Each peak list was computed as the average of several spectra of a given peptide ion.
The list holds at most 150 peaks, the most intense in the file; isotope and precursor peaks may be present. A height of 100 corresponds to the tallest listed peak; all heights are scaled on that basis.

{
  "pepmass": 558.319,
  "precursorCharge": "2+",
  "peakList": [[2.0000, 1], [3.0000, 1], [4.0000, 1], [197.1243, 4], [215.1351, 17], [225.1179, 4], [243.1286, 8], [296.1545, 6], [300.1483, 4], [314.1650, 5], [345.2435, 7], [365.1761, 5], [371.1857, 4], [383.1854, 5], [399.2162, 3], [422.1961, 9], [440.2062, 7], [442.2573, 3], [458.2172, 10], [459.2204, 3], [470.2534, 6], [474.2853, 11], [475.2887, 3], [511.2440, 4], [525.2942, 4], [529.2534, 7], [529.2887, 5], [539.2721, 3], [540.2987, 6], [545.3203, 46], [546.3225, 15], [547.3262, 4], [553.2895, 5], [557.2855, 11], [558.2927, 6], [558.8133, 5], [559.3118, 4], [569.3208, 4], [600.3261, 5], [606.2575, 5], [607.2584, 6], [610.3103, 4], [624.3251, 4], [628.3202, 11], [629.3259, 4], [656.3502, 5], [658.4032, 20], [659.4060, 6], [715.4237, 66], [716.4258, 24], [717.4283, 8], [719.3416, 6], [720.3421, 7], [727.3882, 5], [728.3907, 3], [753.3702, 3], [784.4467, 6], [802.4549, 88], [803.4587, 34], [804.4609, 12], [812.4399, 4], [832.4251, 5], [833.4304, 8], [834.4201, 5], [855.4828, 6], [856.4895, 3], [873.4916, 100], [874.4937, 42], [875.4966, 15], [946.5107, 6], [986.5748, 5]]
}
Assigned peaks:
345.2435 y3
474.2853 y4
545.3203 y5
658.4032 y6
715.4237 y7
802.4549 y8
873.4916 y9
986.5748 y10
243.1286 b2
314.1650 b3
458.2172 b5
784.4467 y8-H2O
855.4828 y9-H2O
225.1179 b2-H2O
296.1545 b3-H2O
383.1854 b4-H2O
440.2062 b5-H2O
553.2895 b6-H2O
624.3251 b7-H2O
753.3702 b8-H2O
215.1351 a2
300.1483 int AEV
371.1857 int GIAE
399.2162 int AEVV
459.2204 b5 13C
475.2887 y4 13C
546.3225 y5 13C
547.3262 y5 13C2
659.4060 y6 13C
716.4258 y7 13C
717.4283 y7 13C2
803.4587 y8 13C
804.4609 y8 13C2
856.4895 y9-H2O 13C
874.4937 y9 13C
875.4966 y9 13C2
Potential peptides:
#1 ELASGIAEVVK	99%
Chemical formula: C49H86N12O17
Calculated monoisotopic mass: 1114.6234 Da
Matched intensity: 78%
Cleavages seen: 8 of 10

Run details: The sample under study is from Zea mays. The data were collected using CID fragmentation.